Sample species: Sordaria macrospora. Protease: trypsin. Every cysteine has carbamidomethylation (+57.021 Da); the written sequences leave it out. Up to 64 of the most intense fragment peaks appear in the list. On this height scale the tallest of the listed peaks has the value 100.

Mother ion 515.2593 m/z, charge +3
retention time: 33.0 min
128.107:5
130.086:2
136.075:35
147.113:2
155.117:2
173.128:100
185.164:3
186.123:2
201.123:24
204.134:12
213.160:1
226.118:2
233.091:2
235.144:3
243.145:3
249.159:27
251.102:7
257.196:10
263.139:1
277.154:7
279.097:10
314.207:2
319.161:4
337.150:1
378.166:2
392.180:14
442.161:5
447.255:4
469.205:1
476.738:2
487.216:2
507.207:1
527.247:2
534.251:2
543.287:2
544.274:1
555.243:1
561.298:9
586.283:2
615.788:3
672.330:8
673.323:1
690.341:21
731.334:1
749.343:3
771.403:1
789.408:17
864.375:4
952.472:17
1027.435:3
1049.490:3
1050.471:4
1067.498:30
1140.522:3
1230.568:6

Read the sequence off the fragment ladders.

Precursor neutral mass is 1542.756 Da (m/z 515.2593, charge state 3+).

y-ion ladder, read starting at the C-terminus, from H2O plus a proton (19.018):
y1 147.113: +128.095 = K
y2 204.134: +57.021 = G
y3 319.161: +115.027 = D
y4 447.255: +128.094 = K
y5 561.298: +114.043 = N
y6 690.341: +129.043 = E
y7 789.408: +99.067 = V
y8 952.472: +163.064 = Y
y9 1067.498: +115.026 = D
y10 1230.568: +163.070 = Y
Difference between MH+ and the last y ion: 313.20 = a stretch that the mass alone does not identify

b series (read from the N-terminus; start 1.007, a proton):
b2 201.123: +200.116 = a gap that could be L/I + S, or T + V
b3 314.207: +113.084 = L/I

These singly charged ions give only part of the sequence: {200.116}LYDYVENKDGK. L stands for leucine or isoleucine, which have the same mass.

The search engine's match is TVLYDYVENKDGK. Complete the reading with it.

200.116: TV, 200.116 by calculation
Calculated mass 1542.757 Da; observed 1542.756 Da.

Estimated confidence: 0.99
Ions assigned:
y1-17	130.086
Imm-Y	136.075
y1	147.113
a2	173.128
internal-VL-28	185.164
y2-18	186.123
b2	201.123
y2	204.134
internal-VL	213.160
internal-YV-28	235.144
internal-NK	243.145
internal-LY-28	249.159
internal-YD-28	251.102
internal-YV	263.139
internal-LY	277.154
internal-YD	279.097
b3	314.207
y3	319.161
internal-DYV	378.166
internal-LYD	392.180
internal-YDY	442.161
y4	447.255
y8^2+	476.738
internal-ENKD	487.216
internal-DYVE	507.207
y9^2+	534.251
y5-18	543.287
y5-17	544.274
internal-LYDY	555.243
y5	561.298
y10^2+	615.788
y11^2+	672.330
y6	690.341
y7-18	771.403
y7	789.408
y8	952.472
y9-18	1049.490
y9-17	1050.471
y9	1067.498
y10	1230.568